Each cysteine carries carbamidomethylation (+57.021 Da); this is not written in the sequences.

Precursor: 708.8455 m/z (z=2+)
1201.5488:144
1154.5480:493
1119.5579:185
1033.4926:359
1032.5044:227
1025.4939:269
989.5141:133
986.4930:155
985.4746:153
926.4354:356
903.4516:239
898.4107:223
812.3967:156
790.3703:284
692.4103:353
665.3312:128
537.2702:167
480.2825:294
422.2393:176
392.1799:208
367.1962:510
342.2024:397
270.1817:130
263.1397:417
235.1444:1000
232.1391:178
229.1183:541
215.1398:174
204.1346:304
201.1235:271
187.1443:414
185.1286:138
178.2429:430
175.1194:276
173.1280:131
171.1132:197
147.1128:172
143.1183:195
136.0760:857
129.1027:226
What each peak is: 147.1128 -> y1 | 422.2393 -> y3 | 537.2702 -> y4 | 665.3312 -> y5 | 812.3967 -> y6 | 926.4354 -> y7 | 1025.4939 -> y8 | 1154.5480 -> y9 | 263.1397 -> b2 | 392.1799 -> b3 | 129.1027 -> y1-18 | 235.1444 -> a2 | 136.0760 -> immonium Y
Top hit: YVEVNFQDFQK (almost certain)
Modifications: none
Elemental formula: C66H93N15O20
Share of listed intensity explained: 40%
Cleavages seen: 8 of 10
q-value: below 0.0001
Stretches of unproven order: Y1-V2, F9-Q10

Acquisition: The biological material was derived from Moorella thermoacetica ATCC 39073. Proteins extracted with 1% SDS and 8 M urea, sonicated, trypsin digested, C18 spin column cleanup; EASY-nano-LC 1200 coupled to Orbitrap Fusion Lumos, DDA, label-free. Sample details: strain: ATCC 39073. The sample was digested using trypsin. Note that the data were acquired on Orbitrap Fusion Lumos with HCD fragmentation.